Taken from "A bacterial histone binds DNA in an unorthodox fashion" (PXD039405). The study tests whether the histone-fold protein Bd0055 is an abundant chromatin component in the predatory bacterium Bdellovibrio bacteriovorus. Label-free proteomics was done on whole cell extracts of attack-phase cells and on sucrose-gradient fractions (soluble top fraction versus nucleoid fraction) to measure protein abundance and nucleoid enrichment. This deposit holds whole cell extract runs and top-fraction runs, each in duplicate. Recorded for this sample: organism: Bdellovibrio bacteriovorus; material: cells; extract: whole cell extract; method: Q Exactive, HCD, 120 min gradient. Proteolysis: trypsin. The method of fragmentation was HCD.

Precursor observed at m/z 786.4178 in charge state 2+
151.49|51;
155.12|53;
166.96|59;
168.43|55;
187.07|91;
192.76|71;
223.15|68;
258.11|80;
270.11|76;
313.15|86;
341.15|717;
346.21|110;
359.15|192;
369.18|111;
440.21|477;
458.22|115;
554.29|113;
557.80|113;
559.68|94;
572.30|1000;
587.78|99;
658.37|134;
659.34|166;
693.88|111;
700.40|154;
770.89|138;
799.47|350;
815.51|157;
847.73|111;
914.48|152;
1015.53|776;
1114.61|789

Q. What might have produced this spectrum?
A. ADATVVTDVKPEAGAK
ID confidence: 99%

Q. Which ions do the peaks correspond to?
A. 187.07 b2+ | 258.11 b3+ | 341.15 b4-H2O+ | 346.21 y4+ | 359.15 b4+ | 440.21 b5-H2O+ | 458.22 b5+ | 554.29 y6-H2O+ | 557.80 y11++ | 572.30 y6+ | 700.40 y7+ | 799.47 y8+ | 914.48 y9+ | 1015.53 y10+ | 1114.61 y11+

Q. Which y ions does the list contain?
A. y4, y6, y7, y8, y9, y10 and y11.

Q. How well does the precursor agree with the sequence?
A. The expected m/z is 786.4174, making the error +0.5 ppm.

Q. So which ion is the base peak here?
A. m/z 572.30, ion y6+, the last 6 residues (PEAGAK), charge 1+.